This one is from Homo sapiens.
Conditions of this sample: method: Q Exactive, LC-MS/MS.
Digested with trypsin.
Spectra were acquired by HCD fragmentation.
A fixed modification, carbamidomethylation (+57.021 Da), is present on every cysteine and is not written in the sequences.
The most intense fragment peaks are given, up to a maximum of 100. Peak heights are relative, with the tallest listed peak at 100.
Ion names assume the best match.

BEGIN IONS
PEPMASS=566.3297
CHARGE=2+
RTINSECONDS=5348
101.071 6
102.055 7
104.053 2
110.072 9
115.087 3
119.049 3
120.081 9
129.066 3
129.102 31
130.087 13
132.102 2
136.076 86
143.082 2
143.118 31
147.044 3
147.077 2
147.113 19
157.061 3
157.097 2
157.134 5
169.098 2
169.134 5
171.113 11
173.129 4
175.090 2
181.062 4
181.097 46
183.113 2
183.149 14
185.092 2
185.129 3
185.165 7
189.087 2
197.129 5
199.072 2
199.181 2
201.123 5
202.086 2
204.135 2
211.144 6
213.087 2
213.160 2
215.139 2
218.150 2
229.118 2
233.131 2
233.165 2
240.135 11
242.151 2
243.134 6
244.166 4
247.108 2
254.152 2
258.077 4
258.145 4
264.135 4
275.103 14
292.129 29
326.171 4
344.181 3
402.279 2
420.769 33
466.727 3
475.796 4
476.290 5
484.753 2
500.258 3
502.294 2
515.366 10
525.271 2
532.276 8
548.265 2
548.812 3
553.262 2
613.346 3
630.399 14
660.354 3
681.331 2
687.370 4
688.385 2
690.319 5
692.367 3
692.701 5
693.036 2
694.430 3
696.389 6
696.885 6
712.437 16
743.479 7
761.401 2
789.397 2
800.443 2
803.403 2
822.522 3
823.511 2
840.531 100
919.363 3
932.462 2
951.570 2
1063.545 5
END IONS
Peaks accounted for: 840.531 (y7), 136.076 (immonium Y), 420.769 (y7++), 129.102 (y1-H2O), 292.129 (b2), 147.113 (y1), 630.399 (y5), 275.103 (b2-NH3), 183.149 (PI-CO internal), 130.087 (y1-NH3), 515.366 (y4), 185.165 (LV-CO internal), 743.479 (y6), 101.071 (immonium Q), 211.144 (PI internal), 201.123 (ID-CO internal), 475.796 (y8-H2O++), 326.171 (PID internal), 264.135 (a2), 694.430 (PIDLVR internal), 822.522 (y7-H2O), 823.511 (y7-NH3), 213.160 (LV internal), 951.570 (y8-NH3), 229.118 (ID internal), 402.279 (y3)
Assignment: YQPIDLVRK [firm, 99%]
Modified residues: none
Chemical formula: C52H86N14O14
Precursor mass error: +0.0 ppm
Bond coverage: 6 of 8
Organism: Homo sapiens
Order not shown by the fragments: Y1-Q2, V7-R8